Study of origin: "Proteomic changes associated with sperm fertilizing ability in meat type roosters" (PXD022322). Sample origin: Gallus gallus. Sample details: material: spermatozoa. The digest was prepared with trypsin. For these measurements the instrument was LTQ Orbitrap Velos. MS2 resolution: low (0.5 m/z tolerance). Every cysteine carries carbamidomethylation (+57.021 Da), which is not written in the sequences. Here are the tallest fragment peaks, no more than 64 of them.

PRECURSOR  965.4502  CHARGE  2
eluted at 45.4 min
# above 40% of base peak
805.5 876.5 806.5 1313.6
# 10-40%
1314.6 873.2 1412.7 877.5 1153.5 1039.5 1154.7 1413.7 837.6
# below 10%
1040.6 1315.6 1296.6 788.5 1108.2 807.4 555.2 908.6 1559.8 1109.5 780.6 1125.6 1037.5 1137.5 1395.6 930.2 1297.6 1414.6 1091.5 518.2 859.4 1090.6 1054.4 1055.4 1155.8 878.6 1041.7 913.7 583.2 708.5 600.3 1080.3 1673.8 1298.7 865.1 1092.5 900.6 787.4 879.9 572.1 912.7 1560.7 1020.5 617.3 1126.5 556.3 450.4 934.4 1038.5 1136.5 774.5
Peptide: NAANFVCNYAPSGNFKR
Reliability: secure, 99%
Lower-ranked matches: none in contention
Molecular formula: C84H124N26O25S | Error: -4.8 ppm | Intensity explained: 79% | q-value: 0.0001 | From protein: GLI pathosis related 1 like 1 (GLIPR1L1, A0A8V0YJI2) | Order not fixed by the main ion series: S12-N14, F15-R17
Labelled peaks: 450.4 is y3; 708.5 is y6; 805.5 is y7; 876.5 is y8; 1039.5 is y9; 1153.5 is y10; 1313.6 is y11; 1412.7 is y12; 1559.8 is y13; 780.6 is y13 2+; 1673.8 is y14; 837.6 is y14 2+; 873.2 is y15 2+; 908.6 is y16 2+; 518.2 is b5; 617.3 is b6; 1054.4 is b9; 1125.6 is b10; 787.4 is y7-H2O; 788.5 is y7-NH3; 859.4 is y8-NH3; 1296.6 is y11-NH3; 1395.6 is y12-NH3; 600.3 is b6-NH3; 1037.5 is b9-NH3; 806.5 is y7 isotope; 877.5 is y8 isotope; 1038.5 is b9-NH3 isotope; 1040.6 is y9 isotope; 1126.5 is b10 isotope; 1154.7 is y10 isotope; 1297.6 is y11-NH3 isotope; 1314.6 is y11 isotope; 1413.7 is y12 isotope; 1560.7 is y13 isotope